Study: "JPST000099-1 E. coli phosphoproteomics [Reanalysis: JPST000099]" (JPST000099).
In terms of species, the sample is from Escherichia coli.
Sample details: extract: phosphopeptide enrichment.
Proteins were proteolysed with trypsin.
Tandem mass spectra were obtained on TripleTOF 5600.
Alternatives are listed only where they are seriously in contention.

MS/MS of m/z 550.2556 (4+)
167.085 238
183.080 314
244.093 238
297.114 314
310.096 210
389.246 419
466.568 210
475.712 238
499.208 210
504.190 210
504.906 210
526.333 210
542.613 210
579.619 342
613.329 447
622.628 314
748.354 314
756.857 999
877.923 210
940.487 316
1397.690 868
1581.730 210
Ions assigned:
mz,ion
389.246,y3 +LTR
940.487,y8
613.329,y10^2 +ER
1397.690,y12 +GD
466.568,y12^3
756.857,y13^2 +D
504.906,y13^3
877.923,y15^2 +EI
748.354,y13-NH3^2
183.080,b2-H2O
297.114,b3-H2O
244.093,NE internal
Leading candidate: EANEEIDGDERPETSHLTR
Reliability: 90%
Other candidates: nothing close
PTMs: none
Explained intensity: 67%
Bonds covered: 6 of 18
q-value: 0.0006
Stretches of unproven order: E1-E4, E5-I6, G8-D9, E10-R11, P12-H16, L17-R19